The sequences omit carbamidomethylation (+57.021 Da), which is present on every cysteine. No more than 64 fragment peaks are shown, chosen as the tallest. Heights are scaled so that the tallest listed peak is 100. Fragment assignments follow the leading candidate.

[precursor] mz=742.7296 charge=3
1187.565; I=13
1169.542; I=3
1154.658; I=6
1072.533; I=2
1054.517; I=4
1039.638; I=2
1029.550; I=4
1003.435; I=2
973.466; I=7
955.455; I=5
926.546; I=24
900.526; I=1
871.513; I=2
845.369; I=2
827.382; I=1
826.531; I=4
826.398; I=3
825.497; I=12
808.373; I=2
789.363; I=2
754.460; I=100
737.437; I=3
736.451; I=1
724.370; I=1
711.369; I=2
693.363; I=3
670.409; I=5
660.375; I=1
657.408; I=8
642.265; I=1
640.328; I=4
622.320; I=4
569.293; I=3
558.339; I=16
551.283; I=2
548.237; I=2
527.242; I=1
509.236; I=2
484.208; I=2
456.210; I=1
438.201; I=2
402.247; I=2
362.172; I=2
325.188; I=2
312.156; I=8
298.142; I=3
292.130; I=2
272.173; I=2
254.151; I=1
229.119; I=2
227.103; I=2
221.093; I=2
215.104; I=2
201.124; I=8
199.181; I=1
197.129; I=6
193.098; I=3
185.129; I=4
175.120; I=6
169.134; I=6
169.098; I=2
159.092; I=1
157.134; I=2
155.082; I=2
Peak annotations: 175.120 -> y1; 402.247 -> y3; 558.339 -> y5; 657.408 -> y6; 754.460 -> y7; 825.497 -> y8; 926.546 -> y9; 1039.638 -> y10; 1154.658 -> y11; 185.129 -> b2; 569.293 -> b6; 640.328 -> b7; 711.369 -> b8; 826.398 -> b9; 973.466 -> b10; 1072.533 -> b11; 1187.565 -> b12; 737.437 -> y7-NH3; 325.188 -> b4-H2O; 551.283 -> b6-H2O; 622.320 -> b7-H2O; 693.363 -> b8-H2O; 955.455 -> b10-H2O; 1054.517 -> b11-H2O; 1169.542 -> b12-H2O; 157.134 -> a2; 155.082 -> internal-GP; 169.098 -> internal-AP; 169.134 -> internal-PV-CO; 197.129 -> internal-PV; 201.124 -> internal-DI-CO; 215.104 -> internal-VD; 227.103 -> internal-PE; 229.119 -> internal-DI; 254.151 -> internal-PVG; 298.142 -> internal-PEA; 362.172 -> internal-DFV; 484.208 -> internal-PEAAD
Proposed peptide: LATGPEAADFVDITAPVGVNIR
Estimated confidence: near certain, 99%
Formula: C99H160N26O32
Intensity explained: 83%
Backbone bonds with an ion: 15 of 21
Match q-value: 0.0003
From protein: Fructose-1,6-bisphosphatase (glpX, A0ABY3YZG8)
Species: Streptomyces rimosus

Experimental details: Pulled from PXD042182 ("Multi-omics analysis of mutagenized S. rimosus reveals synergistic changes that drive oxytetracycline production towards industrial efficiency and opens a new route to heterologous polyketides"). The sample derives from Streptomyces rimosus subsp. rimosus. Sample details: material: cells. enzyme=trypsin. What were the spectra measured on? Q Exactive HF. Fragments with a clear isotope pattern were recalculated as singly charged ions.